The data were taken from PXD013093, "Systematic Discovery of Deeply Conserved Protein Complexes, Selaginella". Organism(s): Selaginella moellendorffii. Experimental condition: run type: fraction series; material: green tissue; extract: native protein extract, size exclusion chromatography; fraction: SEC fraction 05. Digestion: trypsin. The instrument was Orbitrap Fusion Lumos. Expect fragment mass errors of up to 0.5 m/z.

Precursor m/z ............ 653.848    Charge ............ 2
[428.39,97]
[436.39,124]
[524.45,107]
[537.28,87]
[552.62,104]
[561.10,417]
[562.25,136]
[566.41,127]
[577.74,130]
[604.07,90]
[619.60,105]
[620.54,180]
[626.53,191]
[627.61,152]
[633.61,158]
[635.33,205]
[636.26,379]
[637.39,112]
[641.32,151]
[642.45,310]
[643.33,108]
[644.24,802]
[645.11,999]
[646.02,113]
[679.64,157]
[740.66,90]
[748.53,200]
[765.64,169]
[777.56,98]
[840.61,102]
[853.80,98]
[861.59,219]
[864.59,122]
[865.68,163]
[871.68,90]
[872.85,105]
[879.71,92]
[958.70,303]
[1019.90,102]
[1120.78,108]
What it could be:
#1 SVTSAIQALDSSK (confident, 99%)
Mods: none
Molecular formula: C54H95N15O22
Bond coverage: 5 of 12
Neutral mass: 1305.681 Da
Order not shown by the fragments: S1-V2, T3-A5, A8-L9, D10-K13
Annotation: 428.39 is b5-H2O+; 436.39 is y4+; 561.10 is y11++; 620.54 is y6+; 645.11 is precursor-H2O++; 748.53 is y7+; 861.59 is y8+; 871.68 is b9+; 958.70 is a10+; 1120.78 is y11+